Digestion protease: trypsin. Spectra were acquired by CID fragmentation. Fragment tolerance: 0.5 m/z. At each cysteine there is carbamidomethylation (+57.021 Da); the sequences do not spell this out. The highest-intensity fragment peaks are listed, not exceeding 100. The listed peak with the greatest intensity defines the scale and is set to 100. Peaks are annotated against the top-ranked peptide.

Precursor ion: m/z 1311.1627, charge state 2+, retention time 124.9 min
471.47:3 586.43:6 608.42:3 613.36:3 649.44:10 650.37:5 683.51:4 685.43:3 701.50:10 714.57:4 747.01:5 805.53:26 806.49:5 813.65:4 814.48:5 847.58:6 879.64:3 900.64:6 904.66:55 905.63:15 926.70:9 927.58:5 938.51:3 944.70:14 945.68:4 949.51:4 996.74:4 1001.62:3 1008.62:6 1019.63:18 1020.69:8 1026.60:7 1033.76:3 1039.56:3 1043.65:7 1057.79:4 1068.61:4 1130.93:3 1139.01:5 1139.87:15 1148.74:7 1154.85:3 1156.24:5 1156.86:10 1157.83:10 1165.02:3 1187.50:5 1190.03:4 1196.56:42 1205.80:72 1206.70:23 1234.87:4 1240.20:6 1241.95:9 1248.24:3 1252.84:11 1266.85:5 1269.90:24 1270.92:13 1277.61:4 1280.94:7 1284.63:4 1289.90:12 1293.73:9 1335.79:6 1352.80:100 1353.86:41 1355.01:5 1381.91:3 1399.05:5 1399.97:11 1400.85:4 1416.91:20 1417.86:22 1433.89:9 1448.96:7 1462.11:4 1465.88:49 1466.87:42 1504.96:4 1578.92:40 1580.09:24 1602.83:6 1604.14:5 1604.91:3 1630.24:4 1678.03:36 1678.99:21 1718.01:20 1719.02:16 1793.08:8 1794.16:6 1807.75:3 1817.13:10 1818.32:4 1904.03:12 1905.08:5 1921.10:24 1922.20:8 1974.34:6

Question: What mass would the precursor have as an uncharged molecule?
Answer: Computed: 2620.311 Da. Method: (m/z − 1.00728) × 2.

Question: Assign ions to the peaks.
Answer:
y6	649.44
y8 +GV	805.53
y9 +V	904.66
y10 +D	1019.63
y11 +E	1148.74
y12 +G	1205.80
y13 +F	1352.80
y14 +I	1465.88
y15 +L	1578.92
y16 +V	1678.03
y17 +D	1793.08
y18 +Q	1921.10
y21^2 +KND	1139.87
y22^2 +L	1196.56
b5	586.43
b6 +D	701.50
b8 +QD	944.70
b9 +V	1043.65
b10 +L	1156.86
b11 +I	1269.90
b12 +F	1416.91
b14 +GE	1602.83
b15 +D	1718.01
b16 +V	1817.13
y10-H2O	1001.62
y13-NH3	1335.79
y18-NH3	1904.03
b6-H2O	683.51
b8-H2O	926.70
b9-NH3	1026.60
b11-NH3	1252.84
a11	1241.95
y6 M+1	650.37
y8 M+1	806.49
y9 M+1	905.63
b8 M+1	945.68
y10 M+1	1020.69
y12 M+1	1206.70
b11 M+1	1270.92
y13 M+1	1353.86
b12 M+1	1417.86
y14 M+1	1466.87
y15 M+1	1580.09
y16 M+1	1678.99
b15 M+1	1719.02
y17 M+1	1794.16
b16 M+1	1818.32
y18-NH3 M+1	1905.08
y18 M+1	1922.20

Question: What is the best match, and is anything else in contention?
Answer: TELKNDQDVLIFGEDVGVNGGVFR
Reliability: almost certain, 99%

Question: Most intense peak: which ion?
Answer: Assignment for m/z 1352.80: y13, i.e. the last 13 residues (FGEDVGVNGGVFR), charge 1+.

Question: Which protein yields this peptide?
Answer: Pyruvate dehydrogenase E1 component subunit beta (pdhB, P0A0A3), residues 16 to 39 (shared; other genes: 2).